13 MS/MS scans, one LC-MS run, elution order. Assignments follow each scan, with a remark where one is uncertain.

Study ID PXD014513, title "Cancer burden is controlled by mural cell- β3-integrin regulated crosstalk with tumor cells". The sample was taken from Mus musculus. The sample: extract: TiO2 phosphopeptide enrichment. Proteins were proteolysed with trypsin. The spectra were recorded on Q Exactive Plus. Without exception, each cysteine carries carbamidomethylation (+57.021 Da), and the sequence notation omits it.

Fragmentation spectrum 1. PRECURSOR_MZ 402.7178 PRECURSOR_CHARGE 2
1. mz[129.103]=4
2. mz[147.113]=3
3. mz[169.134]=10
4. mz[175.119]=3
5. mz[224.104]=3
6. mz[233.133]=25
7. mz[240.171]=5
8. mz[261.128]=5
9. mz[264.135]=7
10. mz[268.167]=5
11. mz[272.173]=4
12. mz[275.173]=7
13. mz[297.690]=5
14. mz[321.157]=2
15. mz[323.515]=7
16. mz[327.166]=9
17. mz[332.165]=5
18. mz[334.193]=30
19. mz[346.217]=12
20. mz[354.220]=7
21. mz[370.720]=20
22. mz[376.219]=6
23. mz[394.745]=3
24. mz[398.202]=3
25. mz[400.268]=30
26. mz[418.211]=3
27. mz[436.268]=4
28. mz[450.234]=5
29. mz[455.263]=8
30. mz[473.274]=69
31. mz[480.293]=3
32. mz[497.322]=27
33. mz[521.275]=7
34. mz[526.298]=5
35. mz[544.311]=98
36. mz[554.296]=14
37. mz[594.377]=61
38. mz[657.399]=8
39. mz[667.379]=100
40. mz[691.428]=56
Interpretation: not identified

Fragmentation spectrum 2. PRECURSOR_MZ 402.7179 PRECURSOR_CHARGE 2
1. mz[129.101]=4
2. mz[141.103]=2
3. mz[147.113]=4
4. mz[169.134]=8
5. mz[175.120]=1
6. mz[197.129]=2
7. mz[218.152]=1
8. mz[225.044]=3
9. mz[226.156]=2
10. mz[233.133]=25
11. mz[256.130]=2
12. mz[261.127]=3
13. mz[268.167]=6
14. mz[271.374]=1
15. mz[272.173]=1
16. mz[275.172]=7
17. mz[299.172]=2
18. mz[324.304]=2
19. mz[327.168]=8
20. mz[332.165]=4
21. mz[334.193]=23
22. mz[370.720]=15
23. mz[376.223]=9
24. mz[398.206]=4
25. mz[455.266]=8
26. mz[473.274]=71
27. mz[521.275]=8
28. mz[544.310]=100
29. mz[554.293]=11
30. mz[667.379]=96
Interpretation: no reliable match

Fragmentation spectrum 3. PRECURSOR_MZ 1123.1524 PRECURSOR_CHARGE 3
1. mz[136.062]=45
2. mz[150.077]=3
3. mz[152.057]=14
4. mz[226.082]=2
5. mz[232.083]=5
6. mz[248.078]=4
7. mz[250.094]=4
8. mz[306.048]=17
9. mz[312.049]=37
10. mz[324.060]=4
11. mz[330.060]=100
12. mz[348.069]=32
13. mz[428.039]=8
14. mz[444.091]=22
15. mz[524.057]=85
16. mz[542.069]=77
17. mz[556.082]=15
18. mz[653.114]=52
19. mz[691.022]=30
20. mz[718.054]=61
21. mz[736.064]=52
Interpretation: none found

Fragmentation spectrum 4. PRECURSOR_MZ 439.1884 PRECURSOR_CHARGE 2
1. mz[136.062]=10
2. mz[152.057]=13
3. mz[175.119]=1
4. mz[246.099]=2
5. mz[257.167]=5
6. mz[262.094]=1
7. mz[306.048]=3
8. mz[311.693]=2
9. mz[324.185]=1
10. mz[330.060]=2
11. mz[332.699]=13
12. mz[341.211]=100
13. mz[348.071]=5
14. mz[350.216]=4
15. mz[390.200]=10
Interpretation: no reliable match

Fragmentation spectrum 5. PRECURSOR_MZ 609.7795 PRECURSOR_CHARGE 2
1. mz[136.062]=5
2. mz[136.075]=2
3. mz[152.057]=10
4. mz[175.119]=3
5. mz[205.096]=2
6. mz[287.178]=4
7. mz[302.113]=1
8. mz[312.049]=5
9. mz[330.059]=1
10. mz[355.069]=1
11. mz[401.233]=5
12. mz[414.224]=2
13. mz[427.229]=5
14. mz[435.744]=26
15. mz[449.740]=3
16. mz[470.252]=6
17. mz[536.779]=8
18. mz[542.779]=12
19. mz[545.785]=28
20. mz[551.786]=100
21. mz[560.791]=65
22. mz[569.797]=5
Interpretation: unknown

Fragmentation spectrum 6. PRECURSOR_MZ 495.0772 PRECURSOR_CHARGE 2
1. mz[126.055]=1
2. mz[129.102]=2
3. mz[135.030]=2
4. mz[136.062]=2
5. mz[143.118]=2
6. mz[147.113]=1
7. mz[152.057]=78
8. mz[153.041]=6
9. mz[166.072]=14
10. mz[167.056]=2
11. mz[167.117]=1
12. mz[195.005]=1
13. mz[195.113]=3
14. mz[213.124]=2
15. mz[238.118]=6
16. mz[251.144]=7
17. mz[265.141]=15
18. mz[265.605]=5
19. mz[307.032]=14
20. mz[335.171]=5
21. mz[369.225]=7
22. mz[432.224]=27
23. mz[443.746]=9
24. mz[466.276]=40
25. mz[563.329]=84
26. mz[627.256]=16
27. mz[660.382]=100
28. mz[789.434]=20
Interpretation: not identified

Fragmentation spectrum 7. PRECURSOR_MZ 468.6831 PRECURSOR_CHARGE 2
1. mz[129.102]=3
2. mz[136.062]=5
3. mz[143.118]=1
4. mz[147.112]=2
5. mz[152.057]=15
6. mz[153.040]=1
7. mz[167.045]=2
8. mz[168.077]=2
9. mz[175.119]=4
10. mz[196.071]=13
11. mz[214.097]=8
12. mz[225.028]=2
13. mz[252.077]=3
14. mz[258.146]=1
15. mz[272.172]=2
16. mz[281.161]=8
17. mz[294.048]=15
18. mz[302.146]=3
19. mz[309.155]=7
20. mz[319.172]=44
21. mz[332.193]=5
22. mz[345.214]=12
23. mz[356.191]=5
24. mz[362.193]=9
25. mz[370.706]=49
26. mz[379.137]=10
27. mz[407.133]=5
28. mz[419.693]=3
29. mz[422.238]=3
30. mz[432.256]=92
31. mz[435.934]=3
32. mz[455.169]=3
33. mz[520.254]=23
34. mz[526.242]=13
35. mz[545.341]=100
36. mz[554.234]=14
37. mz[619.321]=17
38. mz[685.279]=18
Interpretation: S(ph)GS(ph)IISGR - probable
Mods: phosphorylation on S1 and phosphorylation on S3
Intensity explained: 51%
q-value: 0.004
Source protein: BC022960 protein (Gm15246, Q8R1X0)
Peak assignments: 175.119 = y1; 225.028 = b2; 258.146 = int. ISG; 294.048 = b3-H3PO4; 302.146 = y3-NH3; 319.172 = y3; 407.133 = b4-H3PO4; 419.693 = parent-H3PO4 2+; 432.256 = y4; 545.341 = y5

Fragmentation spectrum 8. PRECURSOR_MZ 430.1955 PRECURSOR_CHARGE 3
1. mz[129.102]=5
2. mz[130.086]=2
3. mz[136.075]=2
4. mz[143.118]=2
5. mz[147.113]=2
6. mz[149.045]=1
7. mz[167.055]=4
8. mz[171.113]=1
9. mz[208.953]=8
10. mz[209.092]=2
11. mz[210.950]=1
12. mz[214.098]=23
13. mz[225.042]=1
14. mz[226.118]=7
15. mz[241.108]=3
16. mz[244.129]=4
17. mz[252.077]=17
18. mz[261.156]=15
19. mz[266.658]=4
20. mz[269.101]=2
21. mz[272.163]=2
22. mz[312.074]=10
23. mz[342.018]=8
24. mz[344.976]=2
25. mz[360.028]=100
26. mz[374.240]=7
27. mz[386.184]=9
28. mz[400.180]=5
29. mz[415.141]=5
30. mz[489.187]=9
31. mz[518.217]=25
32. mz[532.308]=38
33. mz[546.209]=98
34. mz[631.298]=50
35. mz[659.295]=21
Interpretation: no peptide assigned

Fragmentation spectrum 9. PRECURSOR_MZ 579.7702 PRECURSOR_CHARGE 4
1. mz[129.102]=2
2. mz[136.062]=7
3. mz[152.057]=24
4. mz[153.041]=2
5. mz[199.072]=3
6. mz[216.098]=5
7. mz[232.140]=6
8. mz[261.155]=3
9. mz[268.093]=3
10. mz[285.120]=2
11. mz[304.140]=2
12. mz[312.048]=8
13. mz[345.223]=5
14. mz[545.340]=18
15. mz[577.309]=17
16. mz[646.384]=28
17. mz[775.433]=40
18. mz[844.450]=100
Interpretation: unknown

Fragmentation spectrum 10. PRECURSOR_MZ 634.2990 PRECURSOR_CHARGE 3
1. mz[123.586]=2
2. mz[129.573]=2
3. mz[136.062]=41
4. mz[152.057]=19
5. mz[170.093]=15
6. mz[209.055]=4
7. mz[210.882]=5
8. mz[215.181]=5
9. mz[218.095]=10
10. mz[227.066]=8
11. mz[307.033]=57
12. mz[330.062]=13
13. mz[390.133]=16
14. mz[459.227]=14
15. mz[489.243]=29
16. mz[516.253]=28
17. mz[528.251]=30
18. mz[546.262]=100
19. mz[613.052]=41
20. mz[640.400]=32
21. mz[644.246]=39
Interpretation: VSKCALEENLLS(ph)SSQR - unlikely; alternatively VSKCALEENLLSSS(ph)QR - unlikely; alternatively VSKCALEENLLSS(ph)SQR - unlikely
The fragments leave the site open.
Peak assignments, taking the likeliest candidate: 459.227 = b8 2+; 516.253 = b9 2+; 528.251 = b5-H2O; 546.262 = b5; 644.246 = y5

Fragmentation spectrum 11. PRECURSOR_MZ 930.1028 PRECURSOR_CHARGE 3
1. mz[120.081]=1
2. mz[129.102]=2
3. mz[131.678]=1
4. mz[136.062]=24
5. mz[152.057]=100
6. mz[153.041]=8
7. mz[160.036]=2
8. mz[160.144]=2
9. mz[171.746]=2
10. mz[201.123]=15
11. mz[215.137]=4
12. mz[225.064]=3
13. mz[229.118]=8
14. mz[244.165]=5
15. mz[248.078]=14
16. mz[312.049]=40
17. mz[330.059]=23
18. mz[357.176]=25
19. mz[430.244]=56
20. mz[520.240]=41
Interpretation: DLQYITISKEELSSGDSLS(ph)PDPWK - possible; alternatively DLQYITISKEELSSGDS(ph)LSPDPWK - unlikely
The fragments leave the site open.
Peak assignments, taking the likeliest candidate: 129.102 = y1-H2O; 201.123 = a2; 229.118 = b2; 357.176 = b3; 430.244 = y3; 520.240 = b4

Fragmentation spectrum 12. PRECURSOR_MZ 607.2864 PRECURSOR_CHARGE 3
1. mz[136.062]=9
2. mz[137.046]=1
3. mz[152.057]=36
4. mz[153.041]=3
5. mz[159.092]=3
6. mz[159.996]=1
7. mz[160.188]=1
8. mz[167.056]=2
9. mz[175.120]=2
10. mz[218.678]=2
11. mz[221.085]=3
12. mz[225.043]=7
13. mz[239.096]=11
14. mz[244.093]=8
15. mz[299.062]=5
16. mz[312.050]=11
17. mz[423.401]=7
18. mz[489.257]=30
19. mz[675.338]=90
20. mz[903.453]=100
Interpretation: MTDQEAIQDLWQWR - probable
Mods: none
Intensity explained: 70%
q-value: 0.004
Source protein: Nucleophosmin (Npm1, Q61937)
Peak assignments: 159.092 = imm W; 175.120 = y1; 244.093 = int. DQ; 489.257 = y3; 675.338 = y4; 903.453 = y6

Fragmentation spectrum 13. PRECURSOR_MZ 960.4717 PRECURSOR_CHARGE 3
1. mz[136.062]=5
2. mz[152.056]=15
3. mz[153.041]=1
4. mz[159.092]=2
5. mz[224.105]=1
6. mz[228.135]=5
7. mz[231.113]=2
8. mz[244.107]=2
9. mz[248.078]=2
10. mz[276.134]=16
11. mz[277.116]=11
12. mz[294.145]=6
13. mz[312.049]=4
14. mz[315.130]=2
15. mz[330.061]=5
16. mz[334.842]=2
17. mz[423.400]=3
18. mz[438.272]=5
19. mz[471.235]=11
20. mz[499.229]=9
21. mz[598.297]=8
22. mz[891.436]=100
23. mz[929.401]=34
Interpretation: no peptide assigned